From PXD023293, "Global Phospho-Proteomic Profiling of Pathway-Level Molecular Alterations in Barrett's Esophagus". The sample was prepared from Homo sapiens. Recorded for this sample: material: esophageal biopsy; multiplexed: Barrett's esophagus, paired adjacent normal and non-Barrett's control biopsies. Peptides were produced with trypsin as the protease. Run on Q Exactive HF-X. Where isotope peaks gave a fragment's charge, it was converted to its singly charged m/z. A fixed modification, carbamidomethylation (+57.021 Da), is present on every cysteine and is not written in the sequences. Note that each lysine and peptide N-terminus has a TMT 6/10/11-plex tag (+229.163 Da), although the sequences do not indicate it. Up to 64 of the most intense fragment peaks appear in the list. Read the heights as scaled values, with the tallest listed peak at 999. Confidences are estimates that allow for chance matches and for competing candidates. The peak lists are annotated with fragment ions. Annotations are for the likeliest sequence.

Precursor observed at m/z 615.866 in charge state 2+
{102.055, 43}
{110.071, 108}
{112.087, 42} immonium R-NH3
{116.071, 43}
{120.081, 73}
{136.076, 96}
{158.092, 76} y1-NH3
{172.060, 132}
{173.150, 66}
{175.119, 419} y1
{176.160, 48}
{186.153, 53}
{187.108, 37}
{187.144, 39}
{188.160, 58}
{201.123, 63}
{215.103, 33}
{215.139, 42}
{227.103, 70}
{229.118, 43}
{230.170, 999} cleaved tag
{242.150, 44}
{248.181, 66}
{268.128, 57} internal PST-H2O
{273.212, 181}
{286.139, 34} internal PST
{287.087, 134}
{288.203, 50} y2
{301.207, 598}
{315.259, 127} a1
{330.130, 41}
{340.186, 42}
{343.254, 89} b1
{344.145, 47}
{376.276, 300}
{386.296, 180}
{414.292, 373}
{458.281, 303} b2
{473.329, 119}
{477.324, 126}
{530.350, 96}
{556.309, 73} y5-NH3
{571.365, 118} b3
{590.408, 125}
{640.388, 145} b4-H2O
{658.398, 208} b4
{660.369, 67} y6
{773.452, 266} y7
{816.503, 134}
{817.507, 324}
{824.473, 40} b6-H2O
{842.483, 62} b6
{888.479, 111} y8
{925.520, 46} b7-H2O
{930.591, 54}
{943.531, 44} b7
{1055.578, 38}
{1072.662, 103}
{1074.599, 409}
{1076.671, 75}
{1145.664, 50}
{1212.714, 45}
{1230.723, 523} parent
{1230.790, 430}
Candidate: IDISPSTLR
Confidence: 99%
PTMs: only the fixed ones; Monoisotopic mass: 1229.7182 Da; Share of listed intensity explained: 43%; Backbone bonds with an ion: 7 of 8; Measured neutral mass: 1229.717 Da